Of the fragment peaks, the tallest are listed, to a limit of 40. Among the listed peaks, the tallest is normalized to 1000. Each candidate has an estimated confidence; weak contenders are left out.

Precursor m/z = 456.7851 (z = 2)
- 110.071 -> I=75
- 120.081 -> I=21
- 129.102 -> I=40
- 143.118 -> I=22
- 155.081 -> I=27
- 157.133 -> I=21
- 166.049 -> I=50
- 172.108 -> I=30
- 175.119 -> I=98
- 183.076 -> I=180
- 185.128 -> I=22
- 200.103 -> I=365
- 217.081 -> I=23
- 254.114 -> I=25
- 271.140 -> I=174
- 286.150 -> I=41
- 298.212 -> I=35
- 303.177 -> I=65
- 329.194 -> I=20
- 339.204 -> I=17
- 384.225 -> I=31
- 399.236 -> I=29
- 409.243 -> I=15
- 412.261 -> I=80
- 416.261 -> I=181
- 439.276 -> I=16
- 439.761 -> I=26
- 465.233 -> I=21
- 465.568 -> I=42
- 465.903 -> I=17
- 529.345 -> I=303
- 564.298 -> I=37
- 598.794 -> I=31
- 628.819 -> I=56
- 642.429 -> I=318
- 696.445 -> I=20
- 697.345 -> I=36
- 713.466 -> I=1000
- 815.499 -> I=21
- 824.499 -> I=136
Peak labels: 175.119 (y1 +R), 303.177 (y2 +Q), 416.261 (y3 +I), 529.345 (y4 +L), 642.429 (y5 +L), 713.466 (y6 +A), 200.103 (b2 +AQ), 271.140 (b3 +A), 384.225 (b4 +L), 286.150 (y2-NH3), 399.236 (y3-NH3), 696.445 (y6-NH3), 824.499 (y7-NH3), 183.076 (b2-NH3), 254.114 (b3-NH3), 172.108 (a2), 157.133 (int AL-CO), 185.128 (int AL), 298.212 (int ALL)
Possible sequences:
* AQALLIQR (near certain, 99%)
Modified residues: none
Formula: C40H73N13O11
Calculated mass: 911.5553 Da
Error: +0.4 ppm
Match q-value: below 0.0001
Organism: Akkermansia muciniphila
Order not shown by the fragments: A1-Q2

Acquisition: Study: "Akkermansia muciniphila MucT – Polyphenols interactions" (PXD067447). organism=Akkermansia muciniphila ATCC BAA-835. Experimental condition: strain: MucT (ATCC BAA-835); material: cells; medium: basal medium; treatment: vehicle control; time: 12 h. Proteins were proteolysed with trypsin. Acquisition details: instrument Orbitrap Exploris 480, fragmentation HCD.